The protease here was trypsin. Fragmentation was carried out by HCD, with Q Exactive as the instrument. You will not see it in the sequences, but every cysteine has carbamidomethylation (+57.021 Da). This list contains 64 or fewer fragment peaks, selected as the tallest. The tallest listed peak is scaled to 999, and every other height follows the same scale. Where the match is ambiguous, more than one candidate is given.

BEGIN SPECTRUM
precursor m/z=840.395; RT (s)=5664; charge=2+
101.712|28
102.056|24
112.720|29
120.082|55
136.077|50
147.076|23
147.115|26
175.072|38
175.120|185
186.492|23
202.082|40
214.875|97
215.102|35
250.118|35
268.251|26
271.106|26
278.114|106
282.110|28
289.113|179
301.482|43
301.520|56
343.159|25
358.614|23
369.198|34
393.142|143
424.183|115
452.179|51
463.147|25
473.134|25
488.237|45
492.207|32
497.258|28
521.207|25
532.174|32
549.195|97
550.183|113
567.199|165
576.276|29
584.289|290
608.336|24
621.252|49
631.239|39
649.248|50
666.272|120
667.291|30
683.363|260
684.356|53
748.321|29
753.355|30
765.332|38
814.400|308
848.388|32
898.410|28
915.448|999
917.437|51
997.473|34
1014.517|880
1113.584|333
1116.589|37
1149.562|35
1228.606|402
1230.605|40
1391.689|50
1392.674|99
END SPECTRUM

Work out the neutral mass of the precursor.
1678.775 Da, which is the difference m/z − 1.00728 multiplied by 2.

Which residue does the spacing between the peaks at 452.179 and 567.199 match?
The match is aspartate (D): gap 115.020, residue mass 115.027.

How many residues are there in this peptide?
15 residues long.

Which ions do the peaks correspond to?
[(175.120, "y1"), (369.198, "y3"), (497.258, "y4"), (584.289, "y5"), (683.363, "y6"), (814.400, "y7"), (915.448, "y8"), (1014.517, "y9"), (1113.584, "y10"), (1228.606, "y11"), (1391.689, "y12"), (753.355, "y13(2+)"), (175.072, "b2"), (289.113, "b3"), (452.179, "b4"), (567.199, "b5"), (666.272, "b6"), (765.332, "b7"), (898.410, "y8-17"), (997.473, "y9-17"), (271.106, "b3-18"), (549.195, "b5-18"), (550.183, "b5-17"), (649.248, "b6-17"), (748.321, "b7-17"), (848.388, "b8-18"), (147.076, "a2"), (424.183, "a4"), (202.082, "internal SN"), (215.102, "internal DV"), (250.118, "internal NY-28"), (278.114, "internal NY"), (393.142, "internal NYD"), (492.207, "internal NYDV"), (136.077, "Imm-Y")]

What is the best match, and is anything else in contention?
- SSNYDVVTMVSQGHR (prob. 99%)

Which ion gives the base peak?
The peak at m/z 915.448 is assigned to y8, which represents the last 8 residues (TMVSQGHR), charge 1+.

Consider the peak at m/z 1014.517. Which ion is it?
The peak at m/z 1014.517 comes from y9, that is, the last 9 residues (VTMVSQGHR), charge 1+.

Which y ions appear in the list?
y1, y3, y4, y5, y6, y7, y8, y9, y10, y11, y12 and y13.